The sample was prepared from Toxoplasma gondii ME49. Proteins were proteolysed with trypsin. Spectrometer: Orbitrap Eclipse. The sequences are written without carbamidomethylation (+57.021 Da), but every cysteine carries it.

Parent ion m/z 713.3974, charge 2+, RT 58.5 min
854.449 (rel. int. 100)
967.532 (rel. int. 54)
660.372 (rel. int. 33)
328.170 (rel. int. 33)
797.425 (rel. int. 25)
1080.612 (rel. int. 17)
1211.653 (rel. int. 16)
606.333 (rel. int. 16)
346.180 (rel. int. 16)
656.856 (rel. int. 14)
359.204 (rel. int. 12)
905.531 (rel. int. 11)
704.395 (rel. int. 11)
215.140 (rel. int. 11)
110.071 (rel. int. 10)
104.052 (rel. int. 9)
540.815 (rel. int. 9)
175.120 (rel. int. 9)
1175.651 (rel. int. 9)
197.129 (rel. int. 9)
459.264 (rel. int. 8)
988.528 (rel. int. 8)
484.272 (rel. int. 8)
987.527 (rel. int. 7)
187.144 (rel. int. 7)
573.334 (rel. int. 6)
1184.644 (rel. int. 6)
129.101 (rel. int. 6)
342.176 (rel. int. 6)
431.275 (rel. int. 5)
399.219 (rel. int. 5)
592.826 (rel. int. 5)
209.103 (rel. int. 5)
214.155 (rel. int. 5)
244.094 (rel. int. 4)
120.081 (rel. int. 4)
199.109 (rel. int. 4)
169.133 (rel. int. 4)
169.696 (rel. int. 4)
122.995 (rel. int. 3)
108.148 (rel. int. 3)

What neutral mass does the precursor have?
By the relation M = (m/z − 1.00728) × 2, M is 1424.780 Da.

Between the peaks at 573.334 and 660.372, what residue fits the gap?
Observed difference: 87.038. Matching residue: serine (S). Residue mass: 87.032.

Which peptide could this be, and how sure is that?
LTMLLGHSTLPSR
Match probability: 99%

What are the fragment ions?
175.120: y1
359.204: y3
573.334: y5
660.372: y6
797.425: y7
399.219: y7(2+)
854.449: y8
967.532: y9
484.272: y9(2+)
1080.612: y10
540.815: y10(2+)
1211.653: y11
606.333: y11(2+)
656.856: y12(2+)
215.140: b2
346.180: b3
459.264: b4
342.176: y3-17
197.129: b2-18
328.170: b3-18
187.144: a2
704.395: precursor-18(2+)
104.052: Imm-M
110.071: Imm-H